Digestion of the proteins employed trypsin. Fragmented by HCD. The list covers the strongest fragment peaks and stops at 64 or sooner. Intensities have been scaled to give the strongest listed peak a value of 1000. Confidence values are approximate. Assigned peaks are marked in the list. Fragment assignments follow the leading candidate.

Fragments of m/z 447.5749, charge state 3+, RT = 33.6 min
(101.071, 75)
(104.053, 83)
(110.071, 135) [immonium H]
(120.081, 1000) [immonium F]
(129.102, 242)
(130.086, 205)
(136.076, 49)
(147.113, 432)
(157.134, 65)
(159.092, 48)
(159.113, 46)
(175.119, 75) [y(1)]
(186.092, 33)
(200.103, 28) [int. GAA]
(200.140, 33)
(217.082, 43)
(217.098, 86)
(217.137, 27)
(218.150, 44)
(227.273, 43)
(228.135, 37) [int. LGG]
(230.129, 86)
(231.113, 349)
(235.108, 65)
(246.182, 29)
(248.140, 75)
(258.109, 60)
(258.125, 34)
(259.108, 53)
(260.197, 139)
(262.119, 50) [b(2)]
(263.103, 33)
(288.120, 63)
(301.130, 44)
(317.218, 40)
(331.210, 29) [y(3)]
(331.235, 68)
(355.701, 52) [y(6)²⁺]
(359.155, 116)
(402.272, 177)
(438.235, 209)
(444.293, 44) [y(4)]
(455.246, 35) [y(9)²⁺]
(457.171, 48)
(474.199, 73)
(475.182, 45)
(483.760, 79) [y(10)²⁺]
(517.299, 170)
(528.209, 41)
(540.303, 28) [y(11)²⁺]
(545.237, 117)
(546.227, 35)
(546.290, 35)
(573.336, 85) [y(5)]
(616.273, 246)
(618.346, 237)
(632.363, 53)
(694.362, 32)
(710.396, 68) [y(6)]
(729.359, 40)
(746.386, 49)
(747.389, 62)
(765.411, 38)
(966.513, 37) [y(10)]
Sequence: FNLGGAAHEIGVR
P(correct): 0.98
PTMs: none | Precursor neutral mass: 1339.703 Da | Residues the ladder does not order: F1-N2, G5-A7, G11-V12